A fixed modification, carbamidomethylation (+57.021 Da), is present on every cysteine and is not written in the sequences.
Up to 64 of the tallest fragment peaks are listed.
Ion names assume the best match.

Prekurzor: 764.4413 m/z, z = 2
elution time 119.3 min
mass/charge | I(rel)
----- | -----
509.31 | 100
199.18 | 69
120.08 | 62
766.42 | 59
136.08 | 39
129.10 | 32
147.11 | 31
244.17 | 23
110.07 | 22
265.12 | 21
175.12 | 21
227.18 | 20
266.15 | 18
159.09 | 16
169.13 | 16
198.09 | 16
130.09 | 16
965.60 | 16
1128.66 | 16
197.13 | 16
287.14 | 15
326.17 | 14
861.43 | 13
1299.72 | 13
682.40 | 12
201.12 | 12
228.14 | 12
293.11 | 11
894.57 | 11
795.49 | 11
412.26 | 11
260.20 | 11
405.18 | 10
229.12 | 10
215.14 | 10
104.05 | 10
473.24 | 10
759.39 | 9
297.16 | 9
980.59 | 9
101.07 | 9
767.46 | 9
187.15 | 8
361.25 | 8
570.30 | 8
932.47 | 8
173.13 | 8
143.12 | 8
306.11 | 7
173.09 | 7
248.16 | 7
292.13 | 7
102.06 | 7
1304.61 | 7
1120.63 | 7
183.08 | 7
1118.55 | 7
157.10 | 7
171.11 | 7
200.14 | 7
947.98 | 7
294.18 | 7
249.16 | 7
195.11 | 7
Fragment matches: y1 175.12, y6 682.40, y7 795.49, y8 894.57, y9 965.60, y10 1128.66, b2 173.09, b3 287.14, H immonium 110.07, Y immonium 136.08
Putative IDs:
* TANLYAVLGLSHLR	99%
Elemental formula: C69H114N20O19
Mass error: +7.3 ppm
Intensity explained: 17%
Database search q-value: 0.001
Protein: Zuotin (ZUO1, Q5AF98)
Residues: 89-102
Measured neutral mass: 1526.868 Da

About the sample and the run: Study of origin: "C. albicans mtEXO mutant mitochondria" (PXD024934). Biological source: Candida albicans. Recorded for this sample: material: isolated mitochondria; extract: FASP trypsin digest. Proteolysis was carried out with trypsin. MS instrument: LTQ Orbitrap Elite | fragmentation: HCD.